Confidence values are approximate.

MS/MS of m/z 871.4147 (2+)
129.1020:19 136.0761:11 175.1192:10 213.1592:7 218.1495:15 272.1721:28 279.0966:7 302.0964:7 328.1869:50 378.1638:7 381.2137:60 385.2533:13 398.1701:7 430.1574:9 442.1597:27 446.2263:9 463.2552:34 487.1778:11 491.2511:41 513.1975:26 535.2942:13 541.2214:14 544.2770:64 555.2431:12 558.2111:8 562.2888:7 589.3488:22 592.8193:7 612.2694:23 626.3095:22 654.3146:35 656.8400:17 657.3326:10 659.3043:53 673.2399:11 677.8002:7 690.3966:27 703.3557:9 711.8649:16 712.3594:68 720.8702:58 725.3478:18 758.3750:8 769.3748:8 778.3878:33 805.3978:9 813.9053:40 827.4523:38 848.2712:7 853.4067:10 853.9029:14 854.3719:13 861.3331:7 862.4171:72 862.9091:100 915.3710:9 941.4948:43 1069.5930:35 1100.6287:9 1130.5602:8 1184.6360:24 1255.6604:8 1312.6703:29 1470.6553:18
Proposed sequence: DADQGADKNHTGFLPR, firm
Molecular formula: C73H112N24O26
Calculated monoisotopic mass: 1740.8180 Da
Explained intensity: 54%
Protein match: DUF2723 domain-containing protein (Celly_1849, F0RCH5)
Residues whose order the peaks leave open: G12-F13
Ions assigned:
129.1020 19 none
136.0761 11 none
175.1192 10 y1+
213.1592 7 none
218.1495 15 none
272.1721 28 y2+
279.0966 7 none
302.0964 7 b3+
328.1869 50 none
378.1638 7 none
381.2137 60 none
385.2533 13 y3+
398.1701 7 none
430.1574 9 b4+
442.1597 27 none
446.2263 9 none
463.2552 34 none
487.1778 11 b5+
491.2511 41 none
513.1975 26 none
535.2942 13 y9++
541.2214 14 none
544.2770 64 none
555.2431 12 none
558.2111 8 b6+
562.2888 7 none
589.3488 22 y5+
592.8193 7 y10++
612.2694 23 none
626.3095 22 none
654.3146 35 none
656.8400 17 y12++
657.3326 10 none
659.3043 53 none
673.2399 11 b7+
677.8002 7 none
690.3966 27 y6+
703.3557 9 none
711.8649 16 y13-H2O++
712.3594 68 y13-NH3++
720.8702 58 y13++
725.3478 18 none
758.3750 8 none
769.3748 8 y14-H2O++
778.3878 33 y14++
805.3978 9 y15-NH3++
813.9053 40 y15++
827.4523 38 y7+
848.2712 7 none
853.4067 10 none
853.9029 14 none
854.3719 13 none
861.3331 7 none
862.4171 72 parent-H2O++
862.9091 100 parent-NH3++
915.3710 9 b9+
941.4948 43 y8+
1069.5930 35 y9+
1100.6287 9 none
1130.5602 8 none
1184.6360 24 y10+
1255.6604 8 y11+
1312.6703 29 y12+
1470.6553 18 b14+

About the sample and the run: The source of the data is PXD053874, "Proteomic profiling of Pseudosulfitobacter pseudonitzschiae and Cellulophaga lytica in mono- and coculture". The study's record names Cellulophaga lytica and Pseudosulfitobacter pseudonitzschiae. Enzymatic digestion was performed using trypsin. Fragmentation: HCD; instrument: Orbitrap Exploris 480.